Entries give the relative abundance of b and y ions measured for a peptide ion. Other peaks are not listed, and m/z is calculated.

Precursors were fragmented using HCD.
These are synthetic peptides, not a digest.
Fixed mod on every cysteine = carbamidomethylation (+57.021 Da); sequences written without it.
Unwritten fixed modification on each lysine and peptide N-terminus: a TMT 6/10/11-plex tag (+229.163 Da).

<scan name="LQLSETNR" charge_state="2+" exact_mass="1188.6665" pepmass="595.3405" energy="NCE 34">
<mass>175.119 289.162 343.254 390.210 471.313 519.252 584.397 606.284 671.429 719.368 800.472 847.427 901.519 1015.562</mass>
<RelativeIntensity>10000 1100 8701 8501 7402 600 5801 3501 3799 3000 6401 5801 2400 3000</RelativeIntensity>
<annotation>"y1" "y2" "b1" "y3" "b2" "y4" "b3" "y5" "b4" "y6" "b5" "y7" "b6" "b7"</annotation>
</scan>

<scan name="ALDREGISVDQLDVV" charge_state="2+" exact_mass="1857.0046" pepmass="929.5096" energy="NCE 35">
<mass>217.155 301.207 414.291 492.787 529.318 536.303 585.838 643.351 685.419 707.380 763.922 814.462 821.436 870.970 871.484 984.568 1071.600 1170.668 1285.695 1329.701 1413.754 1641.865</mass>
<RelativeIntensity>300 500 200 200 1000 500 300 7798 200 2900 1000 100 10000 800 600 200 100 100 600 200 200 200</RelativeIntensity>
<annotation>"y2" "b1" "b2" "b7++" "b3" "b8++" "b9++" "b10++" "b4" "b11++" "b12++" "b5" "b13++" "b14++" "b6" "b7" "b8" "b9" "b10" "y12" "b11" "b13"</annotation>
</scan>

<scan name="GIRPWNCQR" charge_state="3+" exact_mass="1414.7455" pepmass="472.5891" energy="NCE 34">
<mass>175.119 278.692 287.192 303.178 400.276 420.258 430.695 463.208 477.280 557.295 565.288 577.251 621.324 763.330 860.383</mass>
<RelativeIntensity>8184 9316 1023 1364 5342 1591 4658 4319 7729 5796 568 10000 8862 2727 7158</RelativeIntensity>
<annotation>"y1" "b3++" "b1" "y2" "b2" "b5++" "y6++" "y3" "b6++" "b7++" "y8++" "y4" "b8++" "y5" "y6"</annotation>
</scan>

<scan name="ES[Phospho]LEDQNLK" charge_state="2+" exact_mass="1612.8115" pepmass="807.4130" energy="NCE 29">
<mass>359.213 376.276 489.360 526.211 603.403 731.461 846.488 883.365 975.531 1088.615 1238.550 1255.613</mass>
<RelativeIntensity>5698 10000 2600 2600 2100 7998 2500 2500 2600 3101 600 800</RelativeIntensity>
<annotation>"b1" "y1" "y2" "b2" "y3" "y4" "y5" "b5" "y6" "y7" "b8" "y8"</annotation>
</scan>

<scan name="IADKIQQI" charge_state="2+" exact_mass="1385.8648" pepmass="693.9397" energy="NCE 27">
<mass>260.160 343.254 388.219 414.291 443.792 500.334 529.318 564.363 628.392 858.561 886.576 973.588 999.660 1044.625 1127.719</mass>
<RelativeIntensity>700 3201 500 1200 1200 2200 6201 6299 10000 2700 200 500 500 1500 400</RelativeIntensity>
<annotation>"y2" "b1" "y3" "b2" "b4++" "b5++" "b3" "b6++" "b7++" "y5" "b4" "y6" "b5" "y7" "b6"</annotation>
</scan>

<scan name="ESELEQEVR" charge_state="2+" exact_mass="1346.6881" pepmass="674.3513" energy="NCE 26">
<mass>175.119 274.187 359.213 403.230 446.245 531.289 575.287 660.331 688.371 773.415 817.414 902.458 945.473 989.490 1074.515 1173.584</mass>
<RelativeIntensity>3501 10000 2100 200 500 2700 1899 400 1400 1100 3101 300 1100 1300 5200 1200</RelativeIntensity>
<annotation>"y1" "y2" "b1" "y3" "b2" "y4" "b3" "y5" "b4" "y6" "b5" "y7" "b6" "y8" "b7" "b8"</annotation>
</scan>

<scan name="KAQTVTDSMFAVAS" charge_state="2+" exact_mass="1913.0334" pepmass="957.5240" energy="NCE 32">
<mass>177.087 276.155 587.428 601.861 645.377 658.465 710.897 784.431 786.524 819.950 869.484 887.571 905.003 986.640 1087.688 1202.714 1289.747 1420.787 1567.855</mass>
<RelativeIntensity>300 100 500 6201 8198 200 8999 10000 200 10000 1600 200 400 400 200 400 300 400 100</RelativeIntensity>
<annotation>"y2" "y3" "b1" "b7++" "b8++" "b2" "b9++" "b10++" "b3" "b11++" "b12++" "b4" "b13++" "b5" "b6" "b7" "b8" "b9" "b10"</annotation>
</scan>

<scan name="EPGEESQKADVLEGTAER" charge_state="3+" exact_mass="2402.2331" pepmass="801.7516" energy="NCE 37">
<mass>175.119 304.162 359.213 375.199 456.266 476.246 513.287 533.268 642.330 662.310 672.364 707.883 709.396 765.396 771.372 773.425 775.394 814.930 816.941 871.472 874.463 881.463 935.994 964.504 974.495 989.490 1015.028 1023.021 1050.547 1060.527 1115.068</mass>
<RelativeIntensity>4700 200 10000 300 300 300 200 3899 1000 800 1200 700 600 6099 900 500 1100 2000 1700 1300 3999 700 1400 400 600 800 900 6201 300 1000 1100</RelativeIntensity>
<annotation>"y1" "y2" "b1" "y3" "b2" "y4" "b3" "y5" "b4" "y6" "b8++" "b9++" "y11++" "b10++" "b5" "y12++" "y7" "b11++" "y13++" "b12++" "y8" "y14++" "b13++" "b14++" "y16++" "y9" "b15++" "y17++" "b16++" "y10" "b17++"</annotation>
</scan>

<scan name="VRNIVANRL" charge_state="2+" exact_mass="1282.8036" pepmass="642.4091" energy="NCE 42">
<mass>132.102 288.203 329.239 356.737 402.246 406.271 441.790 473.283 478.293 485.340 498.811 572.352 576.862 599.383 685.436 712.467 799.478 811.535 882.572 955.580 996.615</mass>
<RelativeIntensity>526 2106 4736 3157 1053 3684 3157 2106 1053 3157 5791 4211 7896 2106 2632 1053 3684 3684 2632 1578 10000</RelativeIntensity>
<annotation>"y1" "y2" "b1" "b4++" "y3" "b5++" "b6++" "y4" "y8++" "b2" "b7++" "y5" "b8++" "b3" "y6" "b4" "y7" "b5" "b6" "y8" "b7"</annotation>
</scan>

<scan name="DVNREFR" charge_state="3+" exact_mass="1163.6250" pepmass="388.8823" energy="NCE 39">
<mass>175.119 304.169 322.187 345.197 357.708 361.191 410.725 422.230 444.266 451.230 558.308</mass>
<RelativeIntensity>4399 400 5000 10000 1600 700 4900 1100 2300 1600 1100</RelativeIntensity>
<annotation>"y1" "y4++" "y2" "b1" "b4++" "y5++" "y6++" "b5++" "b2" "y3" "b3"</annotation>
</scan>